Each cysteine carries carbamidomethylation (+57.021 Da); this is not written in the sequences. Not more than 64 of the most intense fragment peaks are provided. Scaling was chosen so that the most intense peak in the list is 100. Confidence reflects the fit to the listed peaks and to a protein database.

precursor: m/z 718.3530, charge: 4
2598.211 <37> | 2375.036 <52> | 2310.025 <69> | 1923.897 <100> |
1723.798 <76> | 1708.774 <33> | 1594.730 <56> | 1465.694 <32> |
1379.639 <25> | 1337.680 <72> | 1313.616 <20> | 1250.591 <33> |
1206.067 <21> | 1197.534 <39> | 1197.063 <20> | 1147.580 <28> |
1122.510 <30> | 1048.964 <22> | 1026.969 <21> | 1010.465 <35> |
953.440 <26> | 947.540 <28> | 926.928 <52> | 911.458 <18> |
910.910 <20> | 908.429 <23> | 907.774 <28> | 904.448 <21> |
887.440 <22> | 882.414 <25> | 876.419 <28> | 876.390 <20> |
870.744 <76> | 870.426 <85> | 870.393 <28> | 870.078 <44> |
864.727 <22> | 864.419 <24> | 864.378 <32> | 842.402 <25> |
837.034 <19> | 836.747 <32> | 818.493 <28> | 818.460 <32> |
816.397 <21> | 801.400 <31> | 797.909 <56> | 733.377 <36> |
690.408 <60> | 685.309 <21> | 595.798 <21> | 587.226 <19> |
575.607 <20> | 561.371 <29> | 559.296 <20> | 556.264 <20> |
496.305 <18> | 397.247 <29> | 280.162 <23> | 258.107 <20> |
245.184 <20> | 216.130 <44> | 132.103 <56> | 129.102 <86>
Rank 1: SKPTVVVSDHSAEQEEEAEQEKSTIL (prob. 99%)
Matched intensity: 37%
Protein match: Lysosomal dipeptide transporter MFSD1 (D915_008350, A0A4E0R3Q8)
Protein positions: 509-534
Protein's organism: Fasciola hepatica
What each peak is:
y1	132.10
b2	216.13
y2	245.18
int(PTVV)	397.25
y5	561.37
y6	690.41
b14++	733.38
y7	818.46
b23+++	842.40
y16++	910.91
b17++	926.93
b18-H2O++	953.44
b19++	1026.97
y10	1147.58
b24++	1313.62
b13	1337.68
b16	1723.80
b18	1923.90
b21	2310.03

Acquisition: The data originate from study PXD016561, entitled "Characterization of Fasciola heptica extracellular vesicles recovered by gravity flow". The sample was obtained from Fasciola hepatica. The sample: material: extracellular vesicles from excretory-secretory products; time: adult stage, 5 h culture; extract: gravity flow dialysis isolation. Enzymatic digestion was performed using trypsin.